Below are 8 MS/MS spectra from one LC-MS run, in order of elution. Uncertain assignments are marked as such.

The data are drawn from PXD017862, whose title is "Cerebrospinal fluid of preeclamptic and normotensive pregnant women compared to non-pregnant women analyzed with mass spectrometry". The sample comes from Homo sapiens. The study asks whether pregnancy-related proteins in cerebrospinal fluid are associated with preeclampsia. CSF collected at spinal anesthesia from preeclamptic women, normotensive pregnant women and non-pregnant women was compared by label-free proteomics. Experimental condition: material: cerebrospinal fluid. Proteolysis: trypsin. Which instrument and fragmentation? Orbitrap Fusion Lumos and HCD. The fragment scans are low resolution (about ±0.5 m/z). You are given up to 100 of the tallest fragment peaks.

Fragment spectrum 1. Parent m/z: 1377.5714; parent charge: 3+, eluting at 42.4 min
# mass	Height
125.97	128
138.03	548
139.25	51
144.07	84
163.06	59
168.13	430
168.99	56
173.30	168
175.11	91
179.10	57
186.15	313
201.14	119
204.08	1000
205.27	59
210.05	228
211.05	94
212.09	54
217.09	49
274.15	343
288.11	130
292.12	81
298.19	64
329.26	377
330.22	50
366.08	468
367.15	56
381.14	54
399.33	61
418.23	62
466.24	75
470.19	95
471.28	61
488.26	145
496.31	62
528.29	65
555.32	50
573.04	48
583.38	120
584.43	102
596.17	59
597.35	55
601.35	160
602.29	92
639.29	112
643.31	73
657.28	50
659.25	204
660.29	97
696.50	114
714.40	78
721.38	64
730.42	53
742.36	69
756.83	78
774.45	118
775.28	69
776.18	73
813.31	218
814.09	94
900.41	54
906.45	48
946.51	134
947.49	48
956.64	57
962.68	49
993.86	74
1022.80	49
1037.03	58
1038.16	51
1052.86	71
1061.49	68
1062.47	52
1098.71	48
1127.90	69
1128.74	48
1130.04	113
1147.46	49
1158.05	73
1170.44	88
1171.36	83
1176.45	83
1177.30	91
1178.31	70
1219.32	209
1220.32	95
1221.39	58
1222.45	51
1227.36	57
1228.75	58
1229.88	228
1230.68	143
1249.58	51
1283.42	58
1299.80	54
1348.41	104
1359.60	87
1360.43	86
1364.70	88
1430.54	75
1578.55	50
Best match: TVSEALLMEPTDDGNTTPRN(deam)HGVDDDGDDDGDDGGTDGPR at M+1
ID confidence: uncertain, 55%
Lower-ranked matches: TVSEALLMEPTDDGN(deam)TTPRNHGVDDDGDDDGDDGGTDGPR at M+1, outside chance, 30%
Precursor neutral mass: 4129.692 Da (M+1 peak)
Peaks accounted for (first sequence):
329.26: y3
1229.88: b36^3
1219.32: b23^2
659.25: y7
173.30: a2
601.35: b6
488.26: b5
946.51: y10
288.11: b3
583.38: b6-H2O
201.14: b2
774.45: y8
696.50: b7-H2O
1348.41: y14
660.29: y7 iso1
470.19: b5-H2O
175.11: y1
1177.30: y34^3 or b34^3
1364.70: y27^2
1176.45: y12
714.40: b7
993.86: y20^2
775.28: y8 iso1
1061.49: y11
528.29: y5-NH3
1228.75: y24^2
1062.47: y11 iso1
947.49: y10 iso1

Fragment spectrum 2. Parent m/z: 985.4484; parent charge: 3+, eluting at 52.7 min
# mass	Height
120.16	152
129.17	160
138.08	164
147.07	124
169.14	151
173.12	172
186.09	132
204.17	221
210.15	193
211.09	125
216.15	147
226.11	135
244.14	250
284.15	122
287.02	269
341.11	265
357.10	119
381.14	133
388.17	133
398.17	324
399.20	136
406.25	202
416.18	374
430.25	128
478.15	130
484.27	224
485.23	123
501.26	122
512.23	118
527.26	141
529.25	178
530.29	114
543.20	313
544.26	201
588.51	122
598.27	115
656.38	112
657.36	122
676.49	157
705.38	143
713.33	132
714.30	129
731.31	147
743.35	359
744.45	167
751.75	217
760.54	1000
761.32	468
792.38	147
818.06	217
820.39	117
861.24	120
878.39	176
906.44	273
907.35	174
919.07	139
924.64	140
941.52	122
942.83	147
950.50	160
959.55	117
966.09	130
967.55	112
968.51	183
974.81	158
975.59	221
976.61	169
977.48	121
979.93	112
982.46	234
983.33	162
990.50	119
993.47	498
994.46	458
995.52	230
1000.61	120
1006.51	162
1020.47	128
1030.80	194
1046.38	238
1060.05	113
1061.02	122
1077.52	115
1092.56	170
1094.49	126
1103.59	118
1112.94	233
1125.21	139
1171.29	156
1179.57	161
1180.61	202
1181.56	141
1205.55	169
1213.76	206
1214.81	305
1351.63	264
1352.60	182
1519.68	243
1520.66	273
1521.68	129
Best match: N(deam)GNELSDFQTNVDPAGDSVSYSIHSTAK
ID confidence: probable, 95%
Lower-ranked matches: none
Calculated mass: 2953.3214 Da | Precursor neutral mass: 2953.323 Da
Peaks accounted for:
760.54: y15^2
993.47: y9
416.18: b4
743.35: y7
398.17: b4-H2O
543.20: y5
1520.66: y15 iso1
906.44: y8
287.02: b3
1351.63: y13
1519.68: y15
818.06: y16^2
1213.76: y23^2
406.25: y4
1352.60: y13 iso1
529.25: b5
878.39: b8
907.35: y8 iso1
173.12: b2
1092.56: y10
744.45: y7 iso1
1179.57: y11
676.49: y13^2
120.16: immonium F
731.31: b7
924.64: y18^2
147.07: y1
861.24: b8-NH3
656.38: y6

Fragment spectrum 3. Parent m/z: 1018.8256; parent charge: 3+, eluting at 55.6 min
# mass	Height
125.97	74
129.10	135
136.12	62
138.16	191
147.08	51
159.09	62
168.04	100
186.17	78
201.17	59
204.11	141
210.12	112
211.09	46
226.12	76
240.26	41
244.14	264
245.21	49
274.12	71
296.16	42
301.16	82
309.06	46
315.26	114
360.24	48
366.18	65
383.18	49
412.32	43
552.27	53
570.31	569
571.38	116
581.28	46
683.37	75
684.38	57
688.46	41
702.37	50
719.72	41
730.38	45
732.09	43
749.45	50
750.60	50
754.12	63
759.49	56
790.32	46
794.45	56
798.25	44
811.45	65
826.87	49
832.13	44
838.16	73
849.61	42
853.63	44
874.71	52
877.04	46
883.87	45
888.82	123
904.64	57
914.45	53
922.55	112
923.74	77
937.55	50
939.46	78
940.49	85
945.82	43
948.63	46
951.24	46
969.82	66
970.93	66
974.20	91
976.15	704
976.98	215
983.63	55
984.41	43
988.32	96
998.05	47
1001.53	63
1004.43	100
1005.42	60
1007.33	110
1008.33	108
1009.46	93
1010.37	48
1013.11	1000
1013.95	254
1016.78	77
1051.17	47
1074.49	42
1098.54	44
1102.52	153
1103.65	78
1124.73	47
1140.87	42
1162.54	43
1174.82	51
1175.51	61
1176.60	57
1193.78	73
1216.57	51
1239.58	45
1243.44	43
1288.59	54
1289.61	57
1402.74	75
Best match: VTISC(cam)SGSSSNIGSNTVNWYQQLPGTAPK at M+1
ID confidence: favoured, 70%
Lower-ranked matches: VTISC(cam)SGSSSNIGSN(deam)TVNWYQQLPGTAPK, outside chance, 10%
Precursor neutral mass: 3053.455 Da (M+1 peak)
Peaks accounted for (first sequence):
976.15: b19^2
570.31: y6
244.14: y2
1102.52: y10
129.10: y1-H2O
571.38: y6 iso1
315.26: y3
939.46: y9
1103.65: y10 iso1
226.12: y2-H2O
683.37: y7
1402.74: y12
811.45: y8
136.12: immonium Y
159.09: immonium W
201.17: b2
794.45: y8-NH3
1288.59: y11
147.08: y1
383.18: b4-H2O
296.16: b3-H2O

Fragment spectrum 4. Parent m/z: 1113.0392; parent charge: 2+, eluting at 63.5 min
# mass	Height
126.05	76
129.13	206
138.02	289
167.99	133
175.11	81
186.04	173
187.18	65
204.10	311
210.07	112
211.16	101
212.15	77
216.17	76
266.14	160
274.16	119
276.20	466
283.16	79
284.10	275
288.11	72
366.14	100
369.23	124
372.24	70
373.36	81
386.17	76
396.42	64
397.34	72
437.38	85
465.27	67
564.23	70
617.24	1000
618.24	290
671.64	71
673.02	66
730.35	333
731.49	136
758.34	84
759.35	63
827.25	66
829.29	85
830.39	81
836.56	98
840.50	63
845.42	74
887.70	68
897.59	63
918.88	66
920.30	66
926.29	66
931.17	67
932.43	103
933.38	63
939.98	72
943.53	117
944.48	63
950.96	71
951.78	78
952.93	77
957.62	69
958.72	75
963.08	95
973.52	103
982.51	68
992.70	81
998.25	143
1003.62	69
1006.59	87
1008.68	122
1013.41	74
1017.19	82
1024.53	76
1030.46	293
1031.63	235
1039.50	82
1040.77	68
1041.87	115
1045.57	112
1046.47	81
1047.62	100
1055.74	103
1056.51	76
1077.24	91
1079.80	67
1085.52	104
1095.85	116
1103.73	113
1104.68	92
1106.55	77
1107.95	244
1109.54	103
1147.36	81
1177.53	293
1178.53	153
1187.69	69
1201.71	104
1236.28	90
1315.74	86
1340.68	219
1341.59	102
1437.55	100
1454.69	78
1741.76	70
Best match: VSQGLNGDLYFSN(deam)VLPEDTR
ID confidence: uncertain, 45%
Lower-ranked matches: VSQGLN(deam)GDLYFSNVLPEDTR, uncertain, 40%
The peaks do not settle the modification site.
Precursor neutral mass: 2224.064 Da
Peaks accounted for (first sequence):
617.24: y5
276.20: y2
730.35: y6
1177.53: b11-NH3
1030.46: b10-NH3
618.24: y5 iso1
1178.53: y10
731.49: y6 iso1
1341.59: y11
1047.62: b10
829.29: y7
175.11: y1
1454.69: y12
1013.41: y9-H2O
372.24: b4
944.48: y8

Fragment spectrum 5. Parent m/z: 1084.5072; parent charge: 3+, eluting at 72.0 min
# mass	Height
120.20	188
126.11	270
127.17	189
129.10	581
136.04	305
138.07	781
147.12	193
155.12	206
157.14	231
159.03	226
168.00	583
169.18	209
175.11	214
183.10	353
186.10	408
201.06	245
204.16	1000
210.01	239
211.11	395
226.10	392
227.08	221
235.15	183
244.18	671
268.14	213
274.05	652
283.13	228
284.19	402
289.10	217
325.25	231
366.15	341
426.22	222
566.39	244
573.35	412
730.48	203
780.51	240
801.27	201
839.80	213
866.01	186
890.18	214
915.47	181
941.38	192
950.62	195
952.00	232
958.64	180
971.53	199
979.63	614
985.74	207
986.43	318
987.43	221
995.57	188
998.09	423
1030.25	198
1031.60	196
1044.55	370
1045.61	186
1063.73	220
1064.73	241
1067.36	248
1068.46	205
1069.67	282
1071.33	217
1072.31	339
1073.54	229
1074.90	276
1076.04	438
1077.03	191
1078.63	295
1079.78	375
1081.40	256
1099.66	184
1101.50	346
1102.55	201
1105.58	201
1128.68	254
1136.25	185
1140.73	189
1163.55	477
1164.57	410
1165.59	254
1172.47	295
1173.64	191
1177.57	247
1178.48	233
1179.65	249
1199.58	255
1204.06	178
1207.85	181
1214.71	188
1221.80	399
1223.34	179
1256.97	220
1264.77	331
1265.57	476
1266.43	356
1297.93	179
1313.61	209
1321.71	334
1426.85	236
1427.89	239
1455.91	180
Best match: GVSVGPILSSSASDIFC(cam)DNEN(deam)GPNFLFHNR
ID confidence: favoured, 75%
Lower-ranked matches: GVSVGPILSSSASDIFC(cam)DN(deam)ENGPNFLFHNR, outside chance, 10%; GVSVGPILSSSASDIFC(cam)DNENGPN(deam)FLFHNR, outside chance, 10%
The peaks do not settle the modification site.
Precursor neutral mass: 3250.500 Da
Peaks accounted for (first sequence):
244.18: b3
129.10: a2
1076.04: b21^2
998.09: y16^2
573.35: y4
1221.80: y21^2
226.10: b3-H2O
1044.55: y8
1101.50: y9
1321.71: y23^2
1078.63: prec-H2O^3
1199.58: y10-NH3
1426.85: y25^2
325.25: b4-H2O
157.14: b2
426.22: y3
289.10: y2
175.11: y1
839.80: b17^2
730.48: y12^2
1102.55: y9 iso1
941.38: y15^2
120.20: immonium F
1045.61: y8 iso1

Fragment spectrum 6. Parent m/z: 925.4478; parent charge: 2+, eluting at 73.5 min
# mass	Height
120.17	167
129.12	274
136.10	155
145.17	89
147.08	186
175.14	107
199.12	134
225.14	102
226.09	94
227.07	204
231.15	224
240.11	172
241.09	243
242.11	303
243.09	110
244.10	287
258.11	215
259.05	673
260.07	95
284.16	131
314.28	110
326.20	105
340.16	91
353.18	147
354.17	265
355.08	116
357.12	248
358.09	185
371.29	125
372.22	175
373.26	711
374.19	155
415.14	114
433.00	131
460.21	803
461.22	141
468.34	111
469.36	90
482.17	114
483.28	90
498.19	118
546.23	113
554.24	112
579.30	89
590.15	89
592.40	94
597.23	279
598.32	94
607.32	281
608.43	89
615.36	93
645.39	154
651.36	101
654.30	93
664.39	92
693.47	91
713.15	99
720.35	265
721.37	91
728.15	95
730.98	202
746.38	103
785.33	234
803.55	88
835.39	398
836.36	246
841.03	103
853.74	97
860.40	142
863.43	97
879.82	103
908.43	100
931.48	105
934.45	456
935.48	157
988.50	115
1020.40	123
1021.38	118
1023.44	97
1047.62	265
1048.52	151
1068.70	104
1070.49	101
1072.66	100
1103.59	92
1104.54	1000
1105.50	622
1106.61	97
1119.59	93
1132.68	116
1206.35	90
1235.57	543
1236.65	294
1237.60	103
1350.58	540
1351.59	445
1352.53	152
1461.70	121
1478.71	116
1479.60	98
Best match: EQ(deam)LQDMGLVDLFSPEK
ID confidence: probable, 90%
Lower-ranked matches: none
Calculated mass: 1848.8815 Da | Precursor neutral mass: 1848.881 Da
Peaks accounted for:
1104.54: y10
460.21: y4
373.26: y3
259.05: b2
1105.50: y10 iso1
1235.57: y11
1350.58: y12
934.45: y8
1351.59: y12 iso1
835.39: y7
242.11: b2-NH3
1236.65: y11 iso1
607.32: y5
597.23: b5-H2O
129.12: y1-H2O
720.35: y6
1047.62: y9
354.17: b3-H2O
836.36: y7 iso1
241.09: b2-H2O
785.33: b7-H2O
231.15: a2
258.11: y2-H2O
147.08: y1
372.22: b3
120.17: immonium F
935.48: y8 iso1
374.19: y3 iso1
1048.52: y9 iso1
461.22: y4 iso1
1461.70: y13-NH3
1478.71: y13
482.17: b4-H2O
746.38: b6
1479.60: y13 iso1
598.32: b5-H2O iso1
615.36: b5
721.37: y6 iso1
608.43: y5 iso1

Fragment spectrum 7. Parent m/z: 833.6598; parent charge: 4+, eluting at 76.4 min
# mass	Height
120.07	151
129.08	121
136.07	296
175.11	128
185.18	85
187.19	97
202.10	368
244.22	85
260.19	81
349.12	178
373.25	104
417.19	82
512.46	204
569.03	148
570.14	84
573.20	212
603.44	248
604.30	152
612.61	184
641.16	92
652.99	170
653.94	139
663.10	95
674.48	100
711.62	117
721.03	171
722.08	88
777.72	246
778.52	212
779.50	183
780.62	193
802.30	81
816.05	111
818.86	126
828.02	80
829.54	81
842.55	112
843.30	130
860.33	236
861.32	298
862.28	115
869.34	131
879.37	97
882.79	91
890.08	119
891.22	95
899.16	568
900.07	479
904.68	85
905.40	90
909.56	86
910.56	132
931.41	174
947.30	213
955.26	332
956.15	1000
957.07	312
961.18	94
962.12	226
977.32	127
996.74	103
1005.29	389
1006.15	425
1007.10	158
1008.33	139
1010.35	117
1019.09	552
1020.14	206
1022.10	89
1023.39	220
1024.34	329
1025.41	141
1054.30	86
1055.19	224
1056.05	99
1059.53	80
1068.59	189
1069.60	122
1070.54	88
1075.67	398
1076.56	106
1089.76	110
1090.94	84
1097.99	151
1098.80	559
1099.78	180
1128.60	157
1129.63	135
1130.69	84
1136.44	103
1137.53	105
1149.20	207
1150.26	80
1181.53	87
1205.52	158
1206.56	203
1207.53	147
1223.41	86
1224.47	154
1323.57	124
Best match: RMPC(cam)AEDYLSVVLN(deam)Q(deam)LC(cam)VLHEKTPVSDR
ID confidence: uncertain, 40%
Lower-ranked matches: RMPC(cam)AEDYLSVVLN(deam)QLC(cam)VLHEKTPVSDR at M+1, outside chance, 10%
Deamidation and a 13C precursor both add about 1 Da.
Precursor neutral mass: 3330.610 Da
Peaks accounted for (first sequence):
956.15: y16^2
899.16: y15^2
1098.80: y19^2
1075.67: b18^2
1005.29: y17^2 or b8-H2O
136.07: immonium Y
860.33: b7
1055.19: y18^2
1023.39: b8
573.20: y5
512.46: b8^2
1068.59: y9
931.41: y8
721.03: y12^2
1205.52: b10-H2O
569.03: b9^2
843.30: b7-NH3
175.11: y1
1069.60: y9 iso1
129.08: a1
890.08: b15^2
711.62: b12^2
373.25: b6^2
1136.44: b9
674.48: y6
1181.53: y10
1223.41: b10
260.19: a2
802.30: y7
1059.53: y27^3

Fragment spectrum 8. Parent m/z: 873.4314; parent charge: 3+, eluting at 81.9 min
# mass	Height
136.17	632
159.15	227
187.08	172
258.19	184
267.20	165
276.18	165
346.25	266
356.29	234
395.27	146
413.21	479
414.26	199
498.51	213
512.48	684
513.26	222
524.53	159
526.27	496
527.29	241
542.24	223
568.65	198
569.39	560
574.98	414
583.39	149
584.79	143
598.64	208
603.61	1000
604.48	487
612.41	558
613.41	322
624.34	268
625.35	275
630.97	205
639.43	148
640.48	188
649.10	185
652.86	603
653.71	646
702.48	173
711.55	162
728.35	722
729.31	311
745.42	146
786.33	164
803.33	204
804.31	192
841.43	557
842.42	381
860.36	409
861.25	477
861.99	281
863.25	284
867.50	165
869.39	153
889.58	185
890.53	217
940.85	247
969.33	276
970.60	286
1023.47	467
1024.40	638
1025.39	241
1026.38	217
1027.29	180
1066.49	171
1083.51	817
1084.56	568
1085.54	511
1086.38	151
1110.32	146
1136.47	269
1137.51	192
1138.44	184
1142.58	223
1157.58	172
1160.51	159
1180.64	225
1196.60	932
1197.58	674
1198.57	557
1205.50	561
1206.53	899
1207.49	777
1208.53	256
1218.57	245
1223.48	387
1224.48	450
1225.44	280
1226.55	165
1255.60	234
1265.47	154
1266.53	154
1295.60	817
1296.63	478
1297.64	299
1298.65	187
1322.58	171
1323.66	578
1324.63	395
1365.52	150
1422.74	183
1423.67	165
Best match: LWGRVVER(cit)VEAGGGVGPFQAC(cam)GC(cam)R
ID confidence: outside chance, 35%
Lower-ranked matches: LWGRVVERVEAGGGVGPFQ(deam)AC(cam)GC(cam)R, outside chance, 10%; LWGRVVERVEAGGGVGPFQAC(cam)GC(cam)R at M+1, outside chance, 10%; GKVEQPQEEDGITSDPGLLSYIDK, outside chance, 5%
Precursor neutral mass: 2617.272 Da
Peaks accounted for (first sequence):
612.41: b5
861.25: b17^2
356.29: b6^2
159.15: immonium W
542.24: b16^3
1142.58: b22^2
649.10: b11^2
1322.58: y13
867.50: prec-H2O^3
711.55: b6
1160.51: y22^2
1265.47: y12
1266.53: y12 iso1